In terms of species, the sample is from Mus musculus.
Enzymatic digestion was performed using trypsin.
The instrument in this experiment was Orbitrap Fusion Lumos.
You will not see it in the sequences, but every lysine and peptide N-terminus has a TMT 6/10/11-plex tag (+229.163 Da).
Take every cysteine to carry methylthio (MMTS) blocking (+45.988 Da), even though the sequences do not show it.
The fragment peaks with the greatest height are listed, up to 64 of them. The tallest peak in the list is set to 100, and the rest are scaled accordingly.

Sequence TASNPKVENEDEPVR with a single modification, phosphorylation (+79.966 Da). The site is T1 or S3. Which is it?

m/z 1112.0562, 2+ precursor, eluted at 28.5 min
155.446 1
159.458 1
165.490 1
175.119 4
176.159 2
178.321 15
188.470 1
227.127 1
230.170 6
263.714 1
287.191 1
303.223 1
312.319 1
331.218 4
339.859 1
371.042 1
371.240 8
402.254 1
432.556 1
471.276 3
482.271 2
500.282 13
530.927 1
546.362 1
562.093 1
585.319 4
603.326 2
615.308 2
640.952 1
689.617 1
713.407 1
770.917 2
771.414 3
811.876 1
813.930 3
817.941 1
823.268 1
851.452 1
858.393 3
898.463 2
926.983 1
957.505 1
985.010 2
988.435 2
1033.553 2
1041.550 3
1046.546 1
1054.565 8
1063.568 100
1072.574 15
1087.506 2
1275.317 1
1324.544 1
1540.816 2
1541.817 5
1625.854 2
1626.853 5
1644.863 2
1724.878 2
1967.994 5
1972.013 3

Site = S3; peptide = TAS(ph)NPKVENEDEPVR. Putting the modification on S3 matches b1 at 331.218 and b2 at 402.254; putting it on T1 does not.

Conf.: very high
Explained peaks: 175.119 y1; 230.170 whole tag; 303.223 a1; 331.218 b1; 371.240 y3; 402.254 b2; 471.276 b3-H3PO4; 482.271 y4-H2O; 500.282 y4; 585.319 b4-H3PO4; 615.308 y5; 770.917 y11++; 858.393 y7; 1540.816 y11; 1625.854 b11-H3PO4